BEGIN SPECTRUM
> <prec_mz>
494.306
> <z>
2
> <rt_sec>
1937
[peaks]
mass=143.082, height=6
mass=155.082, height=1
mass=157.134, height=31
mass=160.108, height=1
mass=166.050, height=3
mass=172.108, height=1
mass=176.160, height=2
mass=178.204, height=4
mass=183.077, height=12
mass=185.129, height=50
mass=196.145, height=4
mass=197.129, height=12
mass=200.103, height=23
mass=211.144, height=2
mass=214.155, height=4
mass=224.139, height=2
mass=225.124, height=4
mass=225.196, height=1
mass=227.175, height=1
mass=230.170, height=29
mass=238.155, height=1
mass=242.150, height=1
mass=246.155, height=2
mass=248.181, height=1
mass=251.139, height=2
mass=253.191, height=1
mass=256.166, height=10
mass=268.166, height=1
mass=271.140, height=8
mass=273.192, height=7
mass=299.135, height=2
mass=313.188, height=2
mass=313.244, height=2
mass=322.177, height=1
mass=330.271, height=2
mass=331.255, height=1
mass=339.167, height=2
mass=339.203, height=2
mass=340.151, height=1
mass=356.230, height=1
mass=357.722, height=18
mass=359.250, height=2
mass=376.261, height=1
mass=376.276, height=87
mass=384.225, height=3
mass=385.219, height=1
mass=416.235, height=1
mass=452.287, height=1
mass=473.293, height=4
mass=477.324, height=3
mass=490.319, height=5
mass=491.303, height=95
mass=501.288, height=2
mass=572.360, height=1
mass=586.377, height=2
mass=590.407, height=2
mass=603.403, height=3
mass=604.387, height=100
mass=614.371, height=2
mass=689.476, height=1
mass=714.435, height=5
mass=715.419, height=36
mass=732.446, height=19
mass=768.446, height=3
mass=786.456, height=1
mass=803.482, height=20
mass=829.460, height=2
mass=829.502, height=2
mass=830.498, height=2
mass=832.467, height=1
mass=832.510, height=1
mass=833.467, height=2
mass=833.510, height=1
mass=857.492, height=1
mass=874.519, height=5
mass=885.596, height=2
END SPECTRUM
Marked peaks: y1 (376.276), y2 (491.303), y3 (604.387), y4 (732.446), y5 (803.482), y6 (874.519), b2 (185.129), b3 (256.166), b4 (384.225), y1-NH3 (359.250), y2-H2O (473.293), y3-H2O (586.377), y4-H2O (714.435), y4-NH3 (715.419), y4-H2O 2+ (357.722), y5-NH3 (786.456), y6-NH3 (857.492), b3-H2O (238.155), a2 (157.134), a4 (356.230), AA internal (143.082), AQ-CO internal (172.108), AQ internal (200.103), QL-CO internal (214.155), QL internal (242.150), AAQ internal (271.140), AQL internal (313.188), whole tag (230.170)
Likeliest peptide: LAAQLDK[TMT6plex], probability 0.99
PTMs: a TMT 6/10/11-plex tag on K7 | Elemental formula: C41[13C]4H79N10[15N]O13 | Calculated mass: 986.5963 Da | Matched intensity: 83% | Bonds covered: 6 of 6 | Species: Mus musculus | Precursor neutral mass: 986.597 Da | Order not shown by the fragments: none

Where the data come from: The material is from Mus musculus. The sample: run type: fraction series; material: liver; genotype: Hlcs floxed; time: 24 h fasted; tmt mix: eGFP-injected control and iCre-injected Hlcs liver knockout; fraction: 18. Enzyme used for proteolysis: trypsin. Setup: Orbitrap Fusion Lumos, HCD.